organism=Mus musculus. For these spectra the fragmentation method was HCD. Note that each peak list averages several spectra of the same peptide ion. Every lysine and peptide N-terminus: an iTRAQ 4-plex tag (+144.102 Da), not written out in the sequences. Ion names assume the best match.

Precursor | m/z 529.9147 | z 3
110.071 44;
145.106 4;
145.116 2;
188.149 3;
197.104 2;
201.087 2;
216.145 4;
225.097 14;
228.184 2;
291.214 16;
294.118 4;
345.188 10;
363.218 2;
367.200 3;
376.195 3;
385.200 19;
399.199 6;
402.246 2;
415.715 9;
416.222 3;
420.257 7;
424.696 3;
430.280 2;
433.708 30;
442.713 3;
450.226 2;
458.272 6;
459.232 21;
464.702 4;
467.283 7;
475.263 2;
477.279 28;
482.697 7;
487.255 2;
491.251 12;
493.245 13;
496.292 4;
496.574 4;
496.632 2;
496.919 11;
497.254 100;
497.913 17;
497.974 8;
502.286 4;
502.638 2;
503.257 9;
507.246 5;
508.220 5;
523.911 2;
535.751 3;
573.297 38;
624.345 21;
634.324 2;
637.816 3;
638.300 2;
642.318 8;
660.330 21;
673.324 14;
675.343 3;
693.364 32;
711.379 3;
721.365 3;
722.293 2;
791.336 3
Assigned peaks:
y1 +K: 291.214
y2 +E: 420.257
y3 +G: 477.279
y4 +F: 624.345
y5 +S(ph): 791.336
y6^2 +H: 464.702
y7^2 +S: 508.220
b1 +A: 216.145
b2 +E: 345.188
b3 +I: 458.272
b4 +D: 573.297
b5 +S: 660.330
b6^2 +H: 399.199
b7^2 +S(ph): 482.697
y2-18: 402.246
y5-98: 693.364
y6-98^2: 415.715
y7-98^2: 459.232
b5-18: 642.318
b7-98^2: 433.708
b8-98^2: 507.246
b9-98^2: 535.751
a1: 188.149
a3: 430.280
p-98^3: 497.254
p-18^3: 523.911
SH-28 internal: 197.104
SH internal: 225.097
Imm-H: 110.071
whole tag: 145.106
y6-98^2+i: 416.222
Best candidate: AEIDSHS(ph)FGEK
Conf.: confident
Modified residues: phosphorylation on S7 | Chemical formula: C60[13C]6H103N16[15N]2O25P | Calculated mass: 1586.7221 Da | Bond coverage: 10 of 10 | From protein: BCL2/adenovirus E1B 19 kDa protein-interacting protein 3 (Bnip3, O55003) | Residues: 73-83 | Protein's organism: Mus musculus | Residues the ladder does not order: none